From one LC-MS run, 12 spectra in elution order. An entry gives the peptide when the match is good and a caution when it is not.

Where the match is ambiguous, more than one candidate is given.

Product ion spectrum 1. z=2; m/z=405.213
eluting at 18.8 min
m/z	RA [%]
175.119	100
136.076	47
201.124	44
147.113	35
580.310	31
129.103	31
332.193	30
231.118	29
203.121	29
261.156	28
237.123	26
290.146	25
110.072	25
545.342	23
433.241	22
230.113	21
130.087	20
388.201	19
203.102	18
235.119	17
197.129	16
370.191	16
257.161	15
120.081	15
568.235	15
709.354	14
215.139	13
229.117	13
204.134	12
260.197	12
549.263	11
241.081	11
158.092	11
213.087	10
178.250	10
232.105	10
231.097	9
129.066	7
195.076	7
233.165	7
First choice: VEFTAGGK selected as M+1
Estimated confidence: 90%
Modifications: none | Observed mass: 808.411 Da (M+1 peak) | Order taken from the database: none
Fragment matches: 147.113 y_1+; 204.134 y_2+; 261.156 y_3+; 332.193 y_4+; 433.241 y_5+; 580.310 y_6+; 709.354 y_7+; 229.117 b_2+; 129.103 y_1-H2O+; 130.087 y_1-NH3+; 201.124 a_2+; 230.113 int(TAG); 120.081 F immonium

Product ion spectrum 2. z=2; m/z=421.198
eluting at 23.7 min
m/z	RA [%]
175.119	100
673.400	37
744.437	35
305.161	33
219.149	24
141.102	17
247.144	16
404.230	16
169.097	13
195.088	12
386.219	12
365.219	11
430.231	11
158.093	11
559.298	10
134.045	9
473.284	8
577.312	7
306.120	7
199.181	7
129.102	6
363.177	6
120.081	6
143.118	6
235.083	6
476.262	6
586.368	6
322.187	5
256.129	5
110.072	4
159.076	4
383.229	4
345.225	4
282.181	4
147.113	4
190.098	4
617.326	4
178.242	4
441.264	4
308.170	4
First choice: GHPALTMD
Estimated confidence: 80%
Observed mass: 840.381 Da
Fragment matches: 134.045 y_1+; 195.088 b_2+; 363.177 b_4+; 476.262 b_5+; 577.312 b_6+; 559.298 b_6-H2O+; 110.072 H immonium

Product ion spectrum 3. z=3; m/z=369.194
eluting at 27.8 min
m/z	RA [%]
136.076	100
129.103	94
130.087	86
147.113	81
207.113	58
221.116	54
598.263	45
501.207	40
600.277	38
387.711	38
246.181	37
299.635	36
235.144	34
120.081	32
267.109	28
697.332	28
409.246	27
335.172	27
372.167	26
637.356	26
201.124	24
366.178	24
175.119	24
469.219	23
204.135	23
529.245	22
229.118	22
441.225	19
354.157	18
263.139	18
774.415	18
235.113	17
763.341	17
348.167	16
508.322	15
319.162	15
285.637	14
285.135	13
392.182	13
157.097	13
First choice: PSFHEVYVK
Estimated confidence: 99%
Modifications: none | Observed mass: 1104.560 Da | Order taken from the database: P1-F3
Fragment matches: 147.113 y_1+; 246.181 y_2+; 409.246 y_3+; 637.356 y_5+; 774.415 y_6+; 387.711 y_6++; 469.219 b_4+; 235.113 b_4++; 598.263 b_5+; 299.635 b_5++; 697.332 b_6+; 129.103 y_1-H2O+; 130.087 y_1-NH3+; 157.097 a_2+; 441.225 a_4+; 201.124 int(EV-CO); 229.118 int(EV); 235.144 int(VY-CO); 263.139 int(VY); 267.109 int(HE); 285.135 int(FH); 348.167 int(HEV-H2O); 354.157 int(SFH-H2O); 366.178 int(HEV); 372.167 int(SFH); 392.182 int(EVY); 501.207 int(SFHE); 529.245 int(HEVY); 120.081 F immonium; 136.076 Y immonium

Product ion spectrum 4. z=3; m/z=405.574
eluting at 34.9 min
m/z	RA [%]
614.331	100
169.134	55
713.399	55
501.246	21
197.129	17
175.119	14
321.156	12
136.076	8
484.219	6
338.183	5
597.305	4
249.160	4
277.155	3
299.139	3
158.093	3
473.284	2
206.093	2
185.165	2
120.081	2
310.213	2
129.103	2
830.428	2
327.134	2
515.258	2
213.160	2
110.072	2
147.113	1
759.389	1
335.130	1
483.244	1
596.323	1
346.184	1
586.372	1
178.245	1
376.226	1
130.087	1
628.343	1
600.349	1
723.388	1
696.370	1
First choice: REQTLINLAR selected as M+1
Estimated confidence: 70%
Observed mass: 1213.700 Da (M+1 peak)
Fragment matches: 175.119 y_1+; 473.284 y_4+; 586.372 y_5+; 515.258 b_4+; 628.343 b_5+; 158.093 y_1-NH3+; 600.349 a_5+

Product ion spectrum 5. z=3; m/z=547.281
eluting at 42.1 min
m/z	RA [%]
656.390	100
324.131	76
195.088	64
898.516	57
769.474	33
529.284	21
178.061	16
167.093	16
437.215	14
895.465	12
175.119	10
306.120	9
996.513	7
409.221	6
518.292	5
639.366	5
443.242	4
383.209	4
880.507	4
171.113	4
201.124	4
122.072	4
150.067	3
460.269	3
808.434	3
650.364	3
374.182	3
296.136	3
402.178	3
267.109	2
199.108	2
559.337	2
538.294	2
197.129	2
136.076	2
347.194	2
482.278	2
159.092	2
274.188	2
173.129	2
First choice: unidentified
Observed mass: 1638.821 Da

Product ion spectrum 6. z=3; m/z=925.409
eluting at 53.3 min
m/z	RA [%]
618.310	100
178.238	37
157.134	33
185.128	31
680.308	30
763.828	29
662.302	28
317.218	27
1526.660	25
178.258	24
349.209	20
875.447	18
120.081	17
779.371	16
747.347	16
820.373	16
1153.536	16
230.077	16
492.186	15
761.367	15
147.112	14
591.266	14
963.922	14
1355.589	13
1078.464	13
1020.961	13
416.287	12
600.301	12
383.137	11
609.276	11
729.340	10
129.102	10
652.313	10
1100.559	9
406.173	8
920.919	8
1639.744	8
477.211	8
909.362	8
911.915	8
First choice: IAGN[Deamidated]GGFDNSEALGNSDYDKEPGDTTK selected as M+1
Estimated confidence: 90%
Modifications: deamidation on N4 | Observed mass: 2773.205 Da (M+1 peak) | Order taken from the database: I1-A2, G3-D8, S10-A12, G14-N15, S16-D17, Y18-D19, P22-D24
Fragment matches: 147.112 y_1+; 349.209 y_3+; 618.310 y_6+; 747.347 y_7+; 875.447 y_8+; 1153.536 y_10+; 1355.589 y_12+; 1526.660 y_14+; 763.828 y_14++; 1639.744 y_15+; 820.373 y_15++; 963.922 y_18++; 1020.961 y_19++; 185.128 b_2+; 1078.464 b_21++; 129.102 y_1-H2O+; 600.301 y_6-H2O+; 729.340 y_7-H2O+; 911.915 y_17-NH3++; 157.134 a_2+; 230.077 int(DN); 120.081 F immonium

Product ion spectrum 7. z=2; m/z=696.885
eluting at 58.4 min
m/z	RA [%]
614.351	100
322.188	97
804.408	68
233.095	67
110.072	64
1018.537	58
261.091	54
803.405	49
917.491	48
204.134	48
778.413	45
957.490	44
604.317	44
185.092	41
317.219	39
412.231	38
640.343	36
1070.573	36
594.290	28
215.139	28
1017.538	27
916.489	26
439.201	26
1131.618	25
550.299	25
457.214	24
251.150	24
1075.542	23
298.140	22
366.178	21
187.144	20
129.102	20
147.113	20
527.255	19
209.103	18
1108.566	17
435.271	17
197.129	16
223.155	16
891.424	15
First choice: IAHLDIDPAEIGK selected as M+1
Estimated confidence: 99%
Modifications: none | Observed mass: 1391.755 Da (M+1 peak) | Order taken from the database: I1-A2, I6-D7, P8-E10
Fragment matches: 147.113 y_1+; 204.134 y_2+; 317.219 y_3+; 614.351 y_6+; 957.490 y_9+; 1070.573 y_10+; 604.317 y_11++; 322.188 b_3+; 435.271 b_4+; 550.299 b_5+; 778.413 b_7+; 1075.542 b_10+; 129.102 y_1-H2O+; 209.103 int(AH); 223.155 int(HL-CO); 251.150 int(HL); 298.140 int(PAE); 366.178 int(HLD); 110.072 H immonium

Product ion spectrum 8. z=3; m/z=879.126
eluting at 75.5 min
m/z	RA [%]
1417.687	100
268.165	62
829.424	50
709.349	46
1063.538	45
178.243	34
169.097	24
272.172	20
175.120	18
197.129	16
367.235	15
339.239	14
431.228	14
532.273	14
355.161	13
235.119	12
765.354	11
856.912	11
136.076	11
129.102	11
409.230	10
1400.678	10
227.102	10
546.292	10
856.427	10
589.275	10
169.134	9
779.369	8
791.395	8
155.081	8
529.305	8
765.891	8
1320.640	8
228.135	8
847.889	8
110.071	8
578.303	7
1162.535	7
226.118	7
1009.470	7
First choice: VPAVYFNLGAAIPGAEPHPWHHPR selected as M+2
Estimated confidence: 98%
Modifications: none | Observed mass: 2634.356 Da (M+2 peak) | Order taken from the database: V1-P2, Y5-A11, G14-E16, P17-H18, P19-W20
Fragment matches: 175.120 y_1+; 272.172 y_2+; 409.230 y_3+; 546.292 y_4+; 829.424 y_6+; 1063.538 y_8+; 532.273 y_8++; 1320.640 y_11+; 1417.687 y_12+; 709.349 y_12++; 765.891 y_13++; 197.129 b_2+; 268.165 b_3+; 367.235 b_4+; 1400.678 y_12-NH3+; 856.427 y_16-H2O++; 169.134 a_2+; 339.239 a_4+; 155.081 int(PG); 169.097 int(PA); 226.118 int(PGA); 227.102 int(EP); 228.135 int(NL); 235.119 int(PH); 355.161 int(PGAE); 431.228 int(PAVY); 578.303 int(PAVYF); 589.275 int(PGAEPH); 110.071 H immonium; 136.076 Y immonium

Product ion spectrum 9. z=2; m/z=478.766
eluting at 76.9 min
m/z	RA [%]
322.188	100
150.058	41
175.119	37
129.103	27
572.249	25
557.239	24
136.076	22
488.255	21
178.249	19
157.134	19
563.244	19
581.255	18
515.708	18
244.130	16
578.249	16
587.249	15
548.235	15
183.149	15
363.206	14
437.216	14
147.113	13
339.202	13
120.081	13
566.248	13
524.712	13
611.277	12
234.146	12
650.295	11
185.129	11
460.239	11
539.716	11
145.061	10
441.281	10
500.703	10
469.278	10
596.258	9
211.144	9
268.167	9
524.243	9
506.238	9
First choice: ALAGGVPIGAM
Estimated confidence: 65%
Observed mass: 955.517 Da
Fragment matches: 150.058 y_1+; 488.255 y_5+; 185.129 b_2+; 469.278 b_6+; 157.134 a_2+; 441.281 a_6+

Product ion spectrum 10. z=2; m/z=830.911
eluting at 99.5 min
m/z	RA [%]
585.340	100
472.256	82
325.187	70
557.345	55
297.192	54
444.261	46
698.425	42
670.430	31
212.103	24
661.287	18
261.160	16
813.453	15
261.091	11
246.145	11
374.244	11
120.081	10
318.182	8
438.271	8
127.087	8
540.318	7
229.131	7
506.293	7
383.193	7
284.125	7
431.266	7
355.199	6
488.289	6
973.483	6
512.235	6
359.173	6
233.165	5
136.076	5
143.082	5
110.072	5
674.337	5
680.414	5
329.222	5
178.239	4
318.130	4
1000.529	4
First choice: TTDVTGVVNLPEGVEM
Estimated confidence: 60%
Observed mass: 1659.807 Da
Fragment matches: 661.287 y_6+; 318.130 b_3+; 674.337 b_7+; 1000.529 b_10+; 261.091 y_2-H2O+

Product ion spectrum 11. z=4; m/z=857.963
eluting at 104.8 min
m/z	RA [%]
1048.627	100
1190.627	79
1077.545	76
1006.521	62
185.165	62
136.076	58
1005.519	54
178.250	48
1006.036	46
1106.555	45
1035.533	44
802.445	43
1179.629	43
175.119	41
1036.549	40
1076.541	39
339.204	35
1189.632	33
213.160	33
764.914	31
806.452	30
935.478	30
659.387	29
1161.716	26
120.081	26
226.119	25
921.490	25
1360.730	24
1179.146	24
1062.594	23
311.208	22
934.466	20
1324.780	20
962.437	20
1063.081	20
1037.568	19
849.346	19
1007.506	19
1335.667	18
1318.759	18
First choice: AASWPQGVRNGVTLLAWMVAHGHLEVRVAFR
Estimated confidence: 15%
Close rivals: LLLEAPGTYHHSILVGNLAEAAANAVGADSLLAR selected as M+1 (10%); LLLEAPGTYHHSILVGN[Deamidated]LAEAAANAVGADSLLAR (10%); LLLEAPGTYHHSILVGNLAEAAAN[Deamidated]AVGADSLLAR (5%)
Observed mass: 3427.823 Da
Fragment matches (top candidate): 175.119 y_1+; 1036.549 b_29+++; 935.478 b_9-H2O+; 1106.555 b_11-H2O+; 802.445 b_16-H2O++; 120.081 F immonium

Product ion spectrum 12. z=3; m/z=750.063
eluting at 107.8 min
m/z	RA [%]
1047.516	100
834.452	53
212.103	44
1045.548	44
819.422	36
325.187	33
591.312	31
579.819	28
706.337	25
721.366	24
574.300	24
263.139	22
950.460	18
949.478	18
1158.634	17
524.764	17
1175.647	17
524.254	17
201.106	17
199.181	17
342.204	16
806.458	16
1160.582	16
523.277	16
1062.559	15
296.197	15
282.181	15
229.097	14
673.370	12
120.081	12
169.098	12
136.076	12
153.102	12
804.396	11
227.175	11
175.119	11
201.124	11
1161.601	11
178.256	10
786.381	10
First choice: VTIVEMMPAILPMIDSEISR selected as M+3
Estimated confidence: 99%
Modifications: none | Observed mass: 2247.167 Da (M+3 peak) | Order taken from the database: V1-T2, I3-M7, P8-L11, S16-S19
Fragment matches: 175.119 y_1+; 591.312 y_5+; 706.337 y_6+; 819.422 y_7+; 950.460 y_8+; 1047.516 y_9+; 524.254 y_9++; 201.124 b_2+; 804.396 b_7+; 296.197 b_3-H2O+; 786.381 b_7-H2O+; 282.181 int(PAI); 342.204 int(IVE)

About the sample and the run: Taxonomy: Moorella thermoacetica ATCC 39073. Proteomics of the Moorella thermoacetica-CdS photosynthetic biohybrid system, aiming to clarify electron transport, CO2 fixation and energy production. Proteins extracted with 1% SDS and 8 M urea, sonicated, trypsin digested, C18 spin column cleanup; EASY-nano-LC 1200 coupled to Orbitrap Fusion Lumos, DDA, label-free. Experimental condition: strain: ATCC 39073. The proteins had been digested by trypsin. Instrument used: Orbitrap Fusion Lumos. Fragmentation used: HCD.